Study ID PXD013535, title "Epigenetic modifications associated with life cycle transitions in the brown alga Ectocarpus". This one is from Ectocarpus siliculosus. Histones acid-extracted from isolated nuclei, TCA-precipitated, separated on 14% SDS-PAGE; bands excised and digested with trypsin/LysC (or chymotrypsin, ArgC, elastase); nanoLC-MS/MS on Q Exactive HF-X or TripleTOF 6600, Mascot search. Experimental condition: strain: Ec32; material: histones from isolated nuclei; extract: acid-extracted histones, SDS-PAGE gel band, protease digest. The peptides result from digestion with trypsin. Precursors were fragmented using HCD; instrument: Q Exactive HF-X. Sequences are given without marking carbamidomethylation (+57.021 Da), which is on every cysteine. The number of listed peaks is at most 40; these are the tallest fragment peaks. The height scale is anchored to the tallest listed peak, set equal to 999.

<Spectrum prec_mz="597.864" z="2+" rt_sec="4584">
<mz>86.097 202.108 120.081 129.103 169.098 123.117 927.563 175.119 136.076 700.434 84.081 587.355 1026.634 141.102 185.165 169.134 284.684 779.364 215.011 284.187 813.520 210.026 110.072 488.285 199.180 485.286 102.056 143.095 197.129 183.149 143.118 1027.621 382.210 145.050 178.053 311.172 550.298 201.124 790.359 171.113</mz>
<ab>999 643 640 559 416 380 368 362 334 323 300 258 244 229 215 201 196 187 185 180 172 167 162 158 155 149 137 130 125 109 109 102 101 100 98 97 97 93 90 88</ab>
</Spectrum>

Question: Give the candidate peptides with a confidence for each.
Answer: {"APVNLLVALER": "very strong, 99%"}

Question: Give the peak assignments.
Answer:
mz,ion
175.119,y1
488.285,y4
587.355,y5
700.434,y6
813.520,y7
927.563,y8
1026.634,y9
169.098,b2
382.210,b4
141.102,a2
311.172,int. PVN
86.097,imm L/I
102.056,imm E

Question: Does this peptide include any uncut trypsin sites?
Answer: No.

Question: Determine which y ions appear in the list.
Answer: y1, y4, y5, y6, y7, y8 and y9.

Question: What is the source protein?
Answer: START domain-containing protein (Esi_0000_0067, D8LAW9), residues 457 to 467.

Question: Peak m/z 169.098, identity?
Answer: Assignment for m/z 169.098: b2, i.e. the first 2 residues (AP), charge 1+.